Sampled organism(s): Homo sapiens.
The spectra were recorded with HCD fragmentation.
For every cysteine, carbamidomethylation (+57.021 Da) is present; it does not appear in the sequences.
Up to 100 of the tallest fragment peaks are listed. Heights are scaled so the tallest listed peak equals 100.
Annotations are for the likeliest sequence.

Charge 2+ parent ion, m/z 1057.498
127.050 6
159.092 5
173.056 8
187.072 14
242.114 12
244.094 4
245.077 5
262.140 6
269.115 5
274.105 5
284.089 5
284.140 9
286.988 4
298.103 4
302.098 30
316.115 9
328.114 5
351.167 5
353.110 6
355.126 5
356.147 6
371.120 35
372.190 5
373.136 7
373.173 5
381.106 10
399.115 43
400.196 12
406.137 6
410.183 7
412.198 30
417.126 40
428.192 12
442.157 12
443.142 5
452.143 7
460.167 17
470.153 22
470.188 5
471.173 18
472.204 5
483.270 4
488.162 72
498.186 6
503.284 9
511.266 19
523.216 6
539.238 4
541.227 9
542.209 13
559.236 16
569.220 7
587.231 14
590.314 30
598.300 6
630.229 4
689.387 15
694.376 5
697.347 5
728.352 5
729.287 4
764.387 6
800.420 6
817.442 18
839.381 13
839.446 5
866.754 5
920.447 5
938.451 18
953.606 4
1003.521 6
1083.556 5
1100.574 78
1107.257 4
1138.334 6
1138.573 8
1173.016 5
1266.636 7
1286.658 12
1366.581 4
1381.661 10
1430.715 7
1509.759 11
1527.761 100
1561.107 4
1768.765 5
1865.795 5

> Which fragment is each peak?
262.140 → y2
503.284 → y4
590.314 → y5
689.387 → y6
817.442 → y7
1003.521 → y8
1100.574 → y9
1286.658 → y10
1430.715 → y12
1527.761 → y13
764.387 → y13++
173.056 → b2
302.098 → b3
417.126 → b4
488.162 → b5
587.231 → b6
372.190 → y3-H2O
373.173 → y3-NH3
800.420 → y7-NH3
1083.556 → y9-NH3
1509.759 → y13-H2O
284.089 → b3-H2O
399.115 → b4-H2O
470.153 → b5-H2O
569.220 → b6-H2O
274.105 → a3
460.167 → a5
559.236 → a6
187.072 → GE internal
242.114 → PGS internal
244.094 → QD internal
245.077 → ED internal
284.140 → WP internal
298.103 → EDA-H2O internal
316.115 → EDA internal
373.136 → GEDA internal
412.198 → PWQ internal
428.192 → PGSW internal
511.266 → PWQV internal
598.300 → PWQVS internal
159.092 → imm(W)

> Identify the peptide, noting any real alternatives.
N[+0.9840]GEDAVPGSWPWQVSLQDK (confident, 99%)

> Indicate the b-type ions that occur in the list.
b2, b3, b4, b5 and b6.

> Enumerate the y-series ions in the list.
y2, y4, y5, y6, y7, y8, y9, y10, y12 and y13.

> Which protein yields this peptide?
Chymotrypsinogen B2 (CTRB2, Q6GPI1), residues 36 to 54 (shared; other genes: 1).